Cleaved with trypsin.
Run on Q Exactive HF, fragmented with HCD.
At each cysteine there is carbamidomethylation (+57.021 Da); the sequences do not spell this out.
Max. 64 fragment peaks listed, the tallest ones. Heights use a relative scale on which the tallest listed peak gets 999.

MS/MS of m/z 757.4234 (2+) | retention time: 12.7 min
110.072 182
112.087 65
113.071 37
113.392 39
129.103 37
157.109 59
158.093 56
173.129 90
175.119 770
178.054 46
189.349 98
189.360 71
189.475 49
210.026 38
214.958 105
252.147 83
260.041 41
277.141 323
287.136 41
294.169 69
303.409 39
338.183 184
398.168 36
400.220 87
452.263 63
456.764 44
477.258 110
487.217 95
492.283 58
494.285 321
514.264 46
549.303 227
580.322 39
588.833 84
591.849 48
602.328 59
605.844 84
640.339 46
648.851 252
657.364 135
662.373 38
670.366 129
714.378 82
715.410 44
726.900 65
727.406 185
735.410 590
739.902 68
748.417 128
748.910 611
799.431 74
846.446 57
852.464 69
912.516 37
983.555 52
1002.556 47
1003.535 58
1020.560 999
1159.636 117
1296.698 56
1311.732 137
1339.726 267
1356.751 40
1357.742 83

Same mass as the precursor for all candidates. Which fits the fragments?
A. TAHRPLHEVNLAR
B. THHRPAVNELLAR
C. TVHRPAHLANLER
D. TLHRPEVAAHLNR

Answer: C

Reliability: almost certain
Fragment ions: 1020.56 = y9; 175.12 = y1; 748.91 = precursor-NH3++; 494.29 = b4; 1339.73 = b12; 648.85 = y11-NH3++; 549.30 = b10++; 338.18 = b3; 110.07 = imm. H; 1311.73 = a12; 657.36 = y11++; 670.37 = b12++; 748.42 = precursor-H2O++; 1159.64 = y10-NH3; 477.26 = b4-NH3; 173.13 = a2; 400.22 = b7++; 588.83 = y10++; 605.84 = b11++; 799.43 = b7; 294.17 = HR internal; 852.46 = y7; 112.09 = imm. R-NH3; 602.33 = y5; 157.11 = y1-H2O; 1003.54 = y9-NH3; 492.28 = b9++; 158.09 = y1-NH3; 1296.70 = y11-NH3; 983.56 = b9; 1002.56 = y9-H2O; 514.26 = y4-NH3; 456.76 = b8++; 715.41 = y6; 287.14 = y2-NH3; 580.32 = y10-NH3++; 662.37 = b6; 912.52 = b8